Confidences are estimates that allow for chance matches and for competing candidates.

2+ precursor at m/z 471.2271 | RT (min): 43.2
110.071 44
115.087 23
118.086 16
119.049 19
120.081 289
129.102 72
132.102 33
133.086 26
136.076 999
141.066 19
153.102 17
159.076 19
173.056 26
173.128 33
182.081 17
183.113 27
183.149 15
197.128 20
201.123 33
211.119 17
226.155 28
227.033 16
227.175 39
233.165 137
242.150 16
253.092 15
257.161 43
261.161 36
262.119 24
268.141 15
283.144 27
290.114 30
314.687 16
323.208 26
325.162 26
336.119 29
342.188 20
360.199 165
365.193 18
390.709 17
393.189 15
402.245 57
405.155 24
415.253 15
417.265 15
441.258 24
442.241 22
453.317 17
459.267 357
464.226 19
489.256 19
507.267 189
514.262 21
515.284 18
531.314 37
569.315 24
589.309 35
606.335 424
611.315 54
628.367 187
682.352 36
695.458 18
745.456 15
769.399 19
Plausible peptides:
- DGYFGGARV, 99%
Modified residues: none
Formula: C42H60N12O13
Monoisotopic mass: 940.4403 Da
Backbone bonds with an ion: 5 of 8
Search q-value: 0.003
Precursor neutral mass: 940.440 Da
Order not fixed by the main ion series: D1-G2, G6-R8
Marked peaks: y1 = 118.086; Imm-F = 120.081; Imm-Y = 136.076; b2 = 173.056; y2-NH3 = 257.161; int(FGG) = 262.119; b3 = 336.119; int(GGAR) = 342.188; y4 = 402.245; y5-NH3 = 442.241; y5 = 459.267; y6-NH3 = 589.309; y6 = 606.335; y7 = 769.399

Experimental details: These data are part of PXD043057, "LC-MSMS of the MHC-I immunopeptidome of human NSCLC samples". Sample: Homo sapiens. Sample details: material: lung tumor tissue; clinical group: non-small cell lung carcinoma; extract: MHC class I immunoprecipitation (W6/32), eluted peptides. The peptides were not produced by a protease digestion step. Acquisition was done on orbitrap.